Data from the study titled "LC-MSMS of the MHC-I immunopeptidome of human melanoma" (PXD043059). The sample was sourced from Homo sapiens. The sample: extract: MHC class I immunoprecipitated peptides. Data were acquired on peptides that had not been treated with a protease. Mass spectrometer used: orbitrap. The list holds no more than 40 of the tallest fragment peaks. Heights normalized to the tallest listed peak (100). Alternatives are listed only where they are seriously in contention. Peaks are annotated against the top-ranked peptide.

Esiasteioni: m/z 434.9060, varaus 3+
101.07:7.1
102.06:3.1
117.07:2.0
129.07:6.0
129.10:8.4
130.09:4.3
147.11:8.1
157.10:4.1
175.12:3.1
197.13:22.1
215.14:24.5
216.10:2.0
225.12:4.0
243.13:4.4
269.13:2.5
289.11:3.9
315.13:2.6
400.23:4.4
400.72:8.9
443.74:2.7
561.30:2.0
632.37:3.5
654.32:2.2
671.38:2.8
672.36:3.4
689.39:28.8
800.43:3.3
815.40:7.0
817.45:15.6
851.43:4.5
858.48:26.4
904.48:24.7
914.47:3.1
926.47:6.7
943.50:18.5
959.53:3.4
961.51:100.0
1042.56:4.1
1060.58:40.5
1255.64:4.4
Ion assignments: y1 +K (147.11), y5 (632.37), y6 +G (689.39), y7 +Q (817.45), y8 +S (904.48), y9 +G (961.51), y10 +V (1060.58), b2 +EI (243.13), b9 (914.47), y1-H2O (129.10), y1-NH3 (130.09), y6-H2O (671.38), y6-NH3 (672.36), y7-NH3 (800.43), y7-H2O²⁺ (400.23), y7-NH3²⁺ (400.72), y8-H2O²⁺ (443.74), y9-H2O (943.50), y10-H2O (1042.56), b2-H2O (225.12), a1 (102.06), a2 (215.14), internal-VG (157.10), internal-SQ (216.10), imm(Q) (101.07)
Possible sequences:
1) EIVGSQGSRLEK | 0.99
Monoisotopic mass: 1301.6939 Da; Precursor mass error: +1.7 ppm; Share of listed intensity explained: 77%; Cleavages seen: 8 of 11; Taxon: Homo sapiens; Residues the ladder does not order: E1-I2, S8-R9, L10-E11